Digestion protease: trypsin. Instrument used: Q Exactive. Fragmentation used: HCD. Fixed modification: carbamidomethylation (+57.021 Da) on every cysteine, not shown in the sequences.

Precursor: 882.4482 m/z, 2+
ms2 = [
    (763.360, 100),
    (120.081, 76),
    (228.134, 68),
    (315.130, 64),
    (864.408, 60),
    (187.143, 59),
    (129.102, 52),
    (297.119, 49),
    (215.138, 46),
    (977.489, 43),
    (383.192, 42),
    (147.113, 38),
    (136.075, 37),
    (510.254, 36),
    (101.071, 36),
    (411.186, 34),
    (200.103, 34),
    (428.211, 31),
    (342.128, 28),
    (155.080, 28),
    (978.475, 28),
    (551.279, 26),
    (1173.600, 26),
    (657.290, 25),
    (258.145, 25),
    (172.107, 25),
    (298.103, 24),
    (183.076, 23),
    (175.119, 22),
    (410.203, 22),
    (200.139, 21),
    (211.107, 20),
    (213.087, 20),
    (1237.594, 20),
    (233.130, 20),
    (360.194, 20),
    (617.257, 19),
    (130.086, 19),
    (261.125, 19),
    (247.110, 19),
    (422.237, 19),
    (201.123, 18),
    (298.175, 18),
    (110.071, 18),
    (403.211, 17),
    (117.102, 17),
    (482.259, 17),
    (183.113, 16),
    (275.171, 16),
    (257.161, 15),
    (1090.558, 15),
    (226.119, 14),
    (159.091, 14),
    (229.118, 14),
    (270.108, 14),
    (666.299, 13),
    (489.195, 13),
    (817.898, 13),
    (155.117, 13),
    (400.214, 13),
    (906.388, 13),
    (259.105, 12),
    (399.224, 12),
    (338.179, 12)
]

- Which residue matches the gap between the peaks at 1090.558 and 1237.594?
  Observed 147.036, residue mass 147.035, matched to methionine (M) with oxidation.

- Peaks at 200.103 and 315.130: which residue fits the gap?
  Difference 115.027, in line with aspartate (D) (residue mass 115.027).

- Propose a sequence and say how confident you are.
  QADLVM(ox)ILTPDEFQK
Estimated confidence: 99%
Also possible: none

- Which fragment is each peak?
  101.071 a1+
120.081 F immonium
129.102 y1-H2O+
130.086 y1-NH3+
147.113 y1+
172.107 a2+
183.076 b2-NH3+
187.143 int LT-CO
200.103 b2+
201.123 int DL-CO
213.087 int PD
215.138 int LT
229.118 int DL
233.130 int M(ox)I-CO
247.110 int VM(ox)
257.161 y2-H2O+
258.145 y2-NH3+
261.125 int M(ox)I
275.171 y2+
297.119 b3-H2O+
298.103 b3-NH3+
315.130 b3+
342.128 int PDE
360.194 int LVM(ox)
399.224 int ADLV
400.214 a4+
410.203 b4-H2O+
411.186 b4-NH3+
422.237 y3+
428.211 b4+
489.195 int PDEF
510.254 b5-NH3+
551.279 y4+
617.257 int PDEFQ
657.290 b6-NH3+
666.299 y5+
763.360 y6+
864.408 y7+
977.489 y8+
1090.558 y9+
1237.594 y10+

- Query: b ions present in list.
  b2, b3 and b4.

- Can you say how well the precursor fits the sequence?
  The expected m/z is 882.4478, making the error +0.4 ppm.